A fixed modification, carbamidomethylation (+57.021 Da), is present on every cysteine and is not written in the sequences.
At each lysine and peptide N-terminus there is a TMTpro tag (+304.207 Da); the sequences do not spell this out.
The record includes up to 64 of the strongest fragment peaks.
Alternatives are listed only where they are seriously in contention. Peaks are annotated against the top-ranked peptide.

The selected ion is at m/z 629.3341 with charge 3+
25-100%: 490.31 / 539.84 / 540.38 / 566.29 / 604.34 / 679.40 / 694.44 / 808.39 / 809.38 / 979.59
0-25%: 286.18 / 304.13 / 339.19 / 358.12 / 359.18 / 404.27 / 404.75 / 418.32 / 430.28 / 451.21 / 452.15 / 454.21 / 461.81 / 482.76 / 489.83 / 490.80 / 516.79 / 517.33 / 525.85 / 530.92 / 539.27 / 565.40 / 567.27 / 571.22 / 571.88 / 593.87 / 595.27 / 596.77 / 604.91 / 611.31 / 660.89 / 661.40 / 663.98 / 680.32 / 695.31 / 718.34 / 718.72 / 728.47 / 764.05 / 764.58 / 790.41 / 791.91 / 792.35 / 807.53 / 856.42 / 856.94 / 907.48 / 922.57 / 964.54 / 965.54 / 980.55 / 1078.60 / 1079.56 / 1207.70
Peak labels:
304.13 → y2 +ER
451.21 → y3 +F
566.29 → y4 +D
679.40 → y5 +L
808.39 → y6 +E
404.75 → y6^2
907.48 → y7 +V
454.21 → y7^2
964.54 → y8 +G
482.76 → y8^2
596.77 → y10^2 +LD
418.32 → b1 +L
565.40 → b2 +F
694.44 → b3 +E
807.53 → b4 +L
922.57 → b5 +D
979.59 → b6 +G
490.31 → b6^2
1078.60 → b7 +V
539.84 → b7^2
1207.70 → b8 +E
604.34 → b8^2
660.89 → b9^2 +L
718.34 → b10^2 +D
791.91 → b11^2 +F
856.42 → b12^2 +E
286.18 → y2-H2O
530.92 → b7-H2O^2
452.15 → y3 iso1
567.27 → y4 iso1
680.32 → y5 iso1
695.31 → b3 iso1
809.38 → y6 iso1
965.54 → y8 iso1
980.55 → b6 iso1
Interpretation: LFELDGVELDFER (prob. 0.99)
PTMs: only the fixed ones
Theoretical neutral mass: 1884.9794 Da
Mass error: +0.6 ppm
Cleavages seen: 12 of 12
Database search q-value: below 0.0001
Protein match: ATP-dependent Clp protease ATP-binding subunit ClpX (clpX, A0A291Q880)
Protein's organism: Streptomyces formicae
Observed mass: 1884.980 Da
Order taken from the database: none

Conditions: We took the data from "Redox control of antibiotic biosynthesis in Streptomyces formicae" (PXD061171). The sample is from Streptomyces formicae. Sample conditions: material: whole-cell biomass; medium: SFM agar; time: 5 days growth. The sample was digested using trypsin. Acquisition details: instrument Orbitrap Eclipse, fragmentation CID. Low-resolution MS/MS; allow 0.5 m/z on fragment masses.